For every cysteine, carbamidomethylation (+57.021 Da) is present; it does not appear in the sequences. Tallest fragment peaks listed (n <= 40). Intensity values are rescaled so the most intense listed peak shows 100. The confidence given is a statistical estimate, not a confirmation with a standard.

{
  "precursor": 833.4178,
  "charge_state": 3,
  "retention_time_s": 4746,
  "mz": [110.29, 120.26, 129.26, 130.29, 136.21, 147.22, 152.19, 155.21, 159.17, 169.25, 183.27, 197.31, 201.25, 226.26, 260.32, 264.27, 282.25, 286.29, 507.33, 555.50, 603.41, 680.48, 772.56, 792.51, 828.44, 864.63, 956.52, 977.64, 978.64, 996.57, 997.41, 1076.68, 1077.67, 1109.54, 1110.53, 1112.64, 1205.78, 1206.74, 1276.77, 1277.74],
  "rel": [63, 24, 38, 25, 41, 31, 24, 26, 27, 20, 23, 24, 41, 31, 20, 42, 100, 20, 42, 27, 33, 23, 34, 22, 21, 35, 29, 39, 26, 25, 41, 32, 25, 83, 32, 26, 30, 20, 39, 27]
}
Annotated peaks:
ion	m/z
Imm-H	110.29
Imm-F	120.26
y1-H2O	129.26
y1	147.22
Imm-W	159.17
y2	260.32
b3	282.25
b6	507.33
b12++	555.50
b9	792.51
y6	864.63
y7	977.64
y7 iso1	978.64
y17++	996.57
y8	1076.68
y8 iso1	1077.67
b12	1109.54
b12 iso1	1110.53
y9	1205.78
y9 iso1	1206.74
y10	1276.77
y10 iso1	1277.74
Candidate sequences:
  SGHPGAPMGMADIAEVLWRDFLK, 99%
Modified residues: none | Theoretical neutral mass: 2497.2246 Da | Precursor mass error: +2.8 ppm | Matched intensity: 61% | Bond coverage: 11 of 22 | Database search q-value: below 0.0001 | Protein match: Transketolase 1 (tktA, P27302) | Location: 24-46

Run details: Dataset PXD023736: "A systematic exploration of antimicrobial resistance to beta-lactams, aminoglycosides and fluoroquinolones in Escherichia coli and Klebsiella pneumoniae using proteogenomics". Sample: Escherichia coli. Recorded for this sample: material: cell pellet; medium: Mueller-Hinton II broth; time: overnight culture. Cleaved with trypsin. Setup: Orbitrap Fusion Lumos, HCD. Low-resolution MS/MS; allow 0.5 m/z on fragment masses.